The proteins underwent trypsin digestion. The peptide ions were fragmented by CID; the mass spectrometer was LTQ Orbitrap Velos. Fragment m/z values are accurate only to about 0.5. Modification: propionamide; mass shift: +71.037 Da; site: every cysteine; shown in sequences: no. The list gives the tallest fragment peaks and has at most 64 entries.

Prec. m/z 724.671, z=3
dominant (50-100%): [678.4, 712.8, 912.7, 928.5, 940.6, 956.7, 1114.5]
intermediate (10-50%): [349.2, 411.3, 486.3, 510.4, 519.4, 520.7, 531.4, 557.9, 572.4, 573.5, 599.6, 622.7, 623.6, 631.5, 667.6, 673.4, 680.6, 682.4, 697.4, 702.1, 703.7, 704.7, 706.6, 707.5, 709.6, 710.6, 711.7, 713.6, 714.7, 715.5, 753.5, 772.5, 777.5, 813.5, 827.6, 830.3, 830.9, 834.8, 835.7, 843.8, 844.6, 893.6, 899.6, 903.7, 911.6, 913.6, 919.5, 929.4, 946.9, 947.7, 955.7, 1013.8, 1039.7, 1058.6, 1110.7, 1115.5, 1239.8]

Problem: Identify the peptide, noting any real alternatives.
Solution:
1. KEEVPVAGTFWDM[Oxidation]M[Oxidation]GLSDK [0.99]

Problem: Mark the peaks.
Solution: 349.2: y3, 486.3: b4, 519.4: y5, 557.9: y9++, 631.5: y10++, 680.6: b12++, 682.4: b6, 710.6: y12++, 753.5: b7, 813.5: y7, 827.6: b14++, 843.8: y15++, 893.6: y16++ or b9-H2O, 903.7: b16-H2O++, 911.6: b9, 912.7: b16++, 928.5: y8, 929.4: y8 13C, 955.7: b17++, 1013.8: b18++, 1058.6: b10, 1114.5: y9, 1115.5: y9 13C